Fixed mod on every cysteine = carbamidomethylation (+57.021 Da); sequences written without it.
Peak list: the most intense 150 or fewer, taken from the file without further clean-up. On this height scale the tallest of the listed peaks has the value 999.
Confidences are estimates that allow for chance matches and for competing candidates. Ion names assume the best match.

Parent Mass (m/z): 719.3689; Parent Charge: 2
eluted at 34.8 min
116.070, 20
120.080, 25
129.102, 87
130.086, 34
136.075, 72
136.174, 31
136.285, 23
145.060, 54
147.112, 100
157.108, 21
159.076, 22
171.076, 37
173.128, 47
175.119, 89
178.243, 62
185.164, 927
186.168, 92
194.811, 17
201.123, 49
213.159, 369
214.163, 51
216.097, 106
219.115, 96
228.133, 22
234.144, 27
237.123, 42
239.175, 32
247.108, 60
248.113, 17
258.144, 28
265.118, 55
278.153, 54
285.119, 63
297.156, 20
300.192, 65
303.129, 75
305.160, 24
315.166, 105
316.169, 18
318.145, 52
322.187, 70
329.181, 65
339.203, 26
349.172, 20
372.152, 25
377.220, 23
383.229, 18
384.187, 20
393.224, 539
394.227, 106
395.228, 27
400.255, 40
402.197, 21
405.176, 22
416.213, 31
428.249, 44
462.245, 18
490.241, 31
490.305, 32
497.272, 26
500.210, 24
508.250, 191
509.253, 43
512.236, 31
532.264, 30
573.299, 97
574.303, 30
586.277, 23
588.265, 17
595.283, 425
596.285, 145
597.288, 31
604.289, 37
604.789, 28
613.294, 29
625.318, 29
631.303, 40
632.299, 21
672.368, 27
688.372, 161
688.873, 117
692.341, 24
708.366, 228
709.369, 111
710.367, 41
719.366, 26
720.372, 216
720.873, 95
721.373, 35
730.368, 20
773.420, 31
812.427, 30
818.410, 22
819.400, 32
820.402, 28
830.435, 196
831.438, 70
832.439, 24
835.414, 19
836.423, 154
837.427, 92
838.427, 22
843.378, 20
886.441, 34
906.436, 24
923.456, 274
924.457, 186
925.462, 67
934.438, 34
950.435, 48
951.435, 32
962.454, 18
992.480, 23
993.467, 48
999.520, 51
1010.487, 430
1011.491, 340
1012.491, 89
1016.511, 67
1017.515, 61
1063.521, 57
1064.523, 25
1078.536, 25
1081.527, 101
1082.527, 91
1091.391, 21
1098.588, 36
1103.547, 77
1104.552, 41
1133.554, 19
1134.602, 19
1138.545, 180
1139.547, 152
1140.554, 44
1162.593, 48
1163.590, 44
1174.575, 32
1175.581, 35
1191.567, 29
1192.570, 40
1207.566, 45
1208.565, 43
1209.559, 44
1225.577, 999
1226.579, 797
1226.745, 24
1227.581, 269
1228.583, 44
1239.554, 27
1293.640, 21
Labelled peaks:
mz,ion
175.119,y(1) +R
322.187,y(2) +F
393.224,y(3) +A
508.250,y(4) +D
595.283,y(5) +S
708.366,y(6) +L
836.423,y(7) +Q
923.456,y(8) +S
1010.487,y(9) +S
1081.527,y(10) +A
1138.545,y(11) +G
1225.577,y(12) +S
613.294,y(12)(2+)
213.159,b(2) +VI
300.192,b(3) +S
428.249,b(5) +GA
730.368,b(8) +SSQ
157.108,y(1)-H2O
305.160,y(2)-NH3
490.241,y(4)-H2O
818.410,y(7)-H2O
819.400,y(7)-NH3
906.436,y(8)-NH3
992.480,y(9)-H2O
993.467,y(9)-NH3
1063.521,y(10)-H2O
532.264,y(10)-H2O(2+)
1207.566,y(12)-H2O
604.289,y(12)-H2O(2+)
339.203,b(4)-H2O
497.272,b(6)-H2O
185.164,a(2)
400.255,a(5)
719.366,parent(2+)
145.060,internal SG
159.076,internal AS
173.128,internal IS-CO
201.123,internal IS
216.097,internal SQ
258.144,internal ISG
285.119,internal SSQ-H2O
303.129,internal SSQ
329.181,internal SQL
416.213,internal SSQL
120.080,F immonium
186.168,a(2) M+1
214.163,b(2) M+1
394.227,y(3) M+1
395.228,y(3) M+2
509.253,y(4) M+1
596.285,y(5) M+1
597.288,y(5) M+2
604.789,y(12)-H2O(2+) M+1
709.369,y(6) M+1
710.367,y(6) M+2
820.402,y(7)-NH3 M+1
837.427,y(7) M+1
838.427,y(7) M+2
924.457,y(8) M+1
925.462,y(8) M+2
1011.491,y(9) M+1
1012.491,y(9) M+2
1064.523,y(10)-H2O M+1
1082.527,y(10) M+1
1139.547,y(11) M+1
1140.554,y(11) M+2
1208.565,y(12)-H2O M+1
1209.559,y(12)-H2O M+2
1226.579,y(12) M+1
1227.581,y(12) M+2
1228.583,y(12) M+3
Candidate: VISGASSQLSDAFR
Conf.: confident
Chemical formula: C61H100N18O22
Calculated mass: 1436.7260 Da
Precursor error: -1.9 ppm
Bond coverage: 12 of 13
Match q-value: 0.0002
Stretches of unproven order: V1-I2
Apparently also in the isolation window: YTASWGTVPTAER [z=2] - b(2) 265.118, y(5) 573.299, y(6) 672.368, y(8) 830.435, y(9) 1016.511, y(10) 1103.547, y(11) 1174.575

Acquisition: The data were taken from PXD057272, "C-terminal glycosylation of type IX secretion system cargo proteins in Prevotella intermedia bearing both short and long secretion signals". Organism of origin: Prevotella intermedia ATCC 25611 = DSM 20706. Recorded for this sample: strain: ATCC 25611; medium: brain-heart infusion and tryptic soy broth with hemin, vitamin K and cysteine; time: 24 h growth. Enzyme used for proteolysis: trypsin. Recorded with HCD fragmentation (instrument: Orbitrap Fusion Lumos).